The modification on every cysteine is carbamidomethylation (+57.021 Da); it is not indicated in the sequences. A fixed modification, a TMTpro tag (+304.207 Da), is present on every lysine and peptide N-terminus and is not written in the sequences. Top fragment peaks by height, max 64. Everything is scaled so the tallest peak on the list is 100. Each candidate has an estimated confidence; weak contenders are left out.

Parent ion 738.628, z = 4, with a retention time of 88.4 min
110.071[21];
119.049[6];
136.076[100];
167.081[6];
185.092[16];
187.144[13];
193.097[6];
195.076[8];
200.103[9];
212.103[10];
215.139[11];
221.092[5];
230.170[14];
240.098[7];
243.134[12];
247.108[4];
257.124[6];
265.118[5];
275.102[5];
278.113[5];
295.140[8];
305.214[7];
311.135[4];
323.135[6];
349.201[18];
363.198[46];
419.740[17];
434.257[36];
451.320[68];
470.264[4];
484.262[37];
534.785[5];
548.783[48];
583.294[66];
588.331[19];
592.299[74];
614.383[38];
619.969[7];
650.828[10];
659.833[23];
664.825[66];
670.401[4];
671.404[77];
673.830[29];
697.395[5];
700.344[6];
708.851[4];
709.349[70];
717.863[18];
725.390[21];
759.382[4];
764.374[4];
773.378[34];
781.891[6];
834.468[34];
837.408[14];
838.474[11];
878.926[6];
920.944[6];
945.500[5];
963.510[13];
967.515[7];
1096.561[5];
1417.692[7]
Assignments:
451.32  y(1)
614.38  y(2)
671.40  y(3)
834.47  y(4)
963.51  y(5)
434.26  b(1)
588.33  b(3)
725.39  b(4)
363.20  b(4)++
838.47  b(5)
419.74  b(5)++
967.52  b(6)
484.26  b(6)++
1096.56  b(7)
548.78  b(7)++
592.30  b(8)++
673.83  b(9)++
1417.69  b(10)
709.35  b(10)++
773.38  b(11)++
837.41  b(12)++
945.50  y(5)-H2O
583.29  b(8)-H2O++
664.83  b(9)-H2O++
700.34  b(10)-H2O++
764.37  b(11)-H2O++
878.93  b(13)-H2O++
697.40  a(4)
187.14  internal TL-CO
193.10  internal YG-CO
200.10  internal AQ
215.14  internal TL
221.09  internal YG
243.13  internal LE
257.12  internal QQ
110.07  Imm-H
136.08  Imm-Y
305.21  cleaved tag
Call: EPGHLEESYAQQTTLEYGYK [firm]
Modified residues: only the fixed ones
Formula: C120[13C]14H201N27[15N]4O43
Calculated monoisotopic mass: 2950.4846 Da
Backbone bonds with an ion: 16 of 19
Species: Homo sapiens
Stretches of unproven order: P2-G3, T13-L15

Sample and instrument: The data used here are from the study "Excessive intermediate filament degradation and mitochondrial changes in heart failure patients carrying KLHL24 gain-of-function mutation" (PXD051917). Sampled organism(s): Homo sapiens. The proteins had been digested by trypsin. The instrument was Orbitrap Exploris 480, and the fragmentation method was HCD.